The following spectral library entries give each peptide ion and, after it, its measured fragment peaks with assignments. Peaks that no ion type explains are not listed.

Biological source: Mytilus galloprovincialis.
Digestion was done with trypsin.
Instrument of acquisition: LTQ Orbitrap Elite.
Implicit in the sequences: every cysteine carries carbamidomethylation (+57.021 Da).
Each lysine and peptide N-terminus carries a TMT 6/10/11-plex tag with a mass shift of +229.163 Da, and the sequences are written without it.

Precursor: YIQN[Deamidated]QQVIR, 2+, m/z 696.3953
101.071  96 "Imm-Q"
136.076  58 "Imm-Y"
158.092  58 "y1-17"
175.119  373 "y1"
200.139  44 "QV-28 internal"
228.135  39 "QV internal"
230.170  778 "tag ion"
244.093  127 "QN[Deamidated] internal"
257.124  91 "QQ internal"
271.177  127 "y2-17"
288.203  68 "y2"
356.193  54 "QQV internal"
365.238  216 "a1"
372.151  152 "QN[Deamidated]Q internal"
387.272  48 "y3"
393.233  419 "b1"
471.219  39 "N[Deamidated]QQV internal"
478.323  90 "a2"
498.304  38 "y4-17"
506.317  293 "b2"
515.330  40 "y4"
606.380  58 "a3"
626.359  64 "y5-17"
634.378  273 "b3"
643.389  999 "y5"
741.392  66 "y6-17"
749.403  426 "b4"
758.416  277 "y6"
849.466  43 "a5"
877.462  229 "b5"
886.473  106 "y7"
999.556  119 "y8"
1005.520  154 "b6"
1391.785  83 "parent"
Match confidence: 99%